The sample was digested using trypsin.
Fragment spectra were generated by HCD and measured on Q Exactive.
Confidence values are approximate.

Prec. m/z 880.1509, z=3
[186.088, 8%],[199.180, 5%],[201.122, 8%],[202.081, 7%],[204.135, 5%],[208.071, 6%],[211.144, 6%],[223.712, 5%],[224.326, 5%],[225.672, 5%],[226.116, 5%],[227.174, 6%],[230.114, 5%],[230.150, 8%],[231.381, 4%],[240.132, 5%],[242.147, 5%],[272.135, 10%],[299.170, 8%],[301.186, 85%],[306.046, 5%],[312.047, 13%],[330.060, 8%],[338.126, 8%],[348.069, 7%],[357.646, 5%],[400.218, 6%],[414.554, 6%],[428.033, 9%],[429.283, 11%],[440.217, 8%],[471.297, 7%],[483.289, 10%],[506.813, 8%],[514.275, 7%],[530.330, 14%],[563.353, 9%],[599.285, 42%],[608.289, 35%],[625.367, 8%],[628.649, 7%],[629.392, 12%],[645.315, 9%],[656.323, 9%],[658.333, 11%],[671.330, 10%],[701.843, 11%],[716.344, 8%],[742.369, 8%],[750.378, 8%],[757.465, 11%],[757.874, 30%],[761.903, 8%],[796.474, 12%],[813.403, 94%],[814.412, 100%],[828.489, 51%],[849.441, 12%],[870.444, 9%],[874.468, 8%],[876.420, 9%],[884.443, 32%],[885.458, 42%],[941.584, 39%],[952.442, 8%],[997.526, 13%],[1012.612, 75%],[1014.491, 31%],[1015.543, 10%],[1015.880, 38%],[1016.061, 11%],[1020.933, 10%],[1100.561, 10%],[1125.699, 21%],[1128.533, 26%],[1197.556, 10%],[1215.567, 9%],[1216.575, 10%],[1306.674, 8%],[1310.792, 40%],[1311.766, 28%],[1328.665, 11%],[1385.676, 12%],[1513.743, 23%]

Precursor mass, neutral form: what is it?
Computed: 2637.431 Da. Method: (m/z − 1.00728) × 3.

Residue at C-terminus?
Residue: lysine (K).

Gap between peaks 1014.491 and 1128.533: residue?
Difference 114.042, in line with asparagine (N) (residue mass 114.043).

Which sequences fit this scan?
#1 DRPAAFGVAENSLGQIALAQVTKPGK [high]

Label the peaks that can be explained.
204.135: y2+
301.186: y3+
429.283: y4+
530.330: y5+
629.392: y6+
757.465: y7+
828.489: y8+
941.584: y9+
471.297: y9++
1012.612: y10+
506.813: y10++
1125.699: y11+
563.353: y11++
1310.792: y13+
272.135: b2+
440.217: b4+
658.333: b6+
814.412: b8+
885.458: b9+
1014.491: b10+
1128.533: b11+
1215.567: b12+
608.289: b12++
1328.665: b13+
1385.676: b14+
1513.743: b15+
849.441: b17++
1197.556: b12-H2O+
599.285: b12-H2O++
656.323: b13-NH3++
874.468: prec-NH3+++
186.088: int. GQ
201.122: int. SL
202.081: int. NS
230.150: int. TK
299.170: int. LGQ
400.218: int. AQVT
1216.575: b12+ M+1

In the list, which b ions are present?
b2, b4, b6, b8, b9, b10, b11, b12, b13, b14, b15 and b17.

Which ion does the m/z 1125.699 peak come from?
mz=1125.699; ion=y11+; description=the last 11 residues (IALAQVTKPGK), charge 1+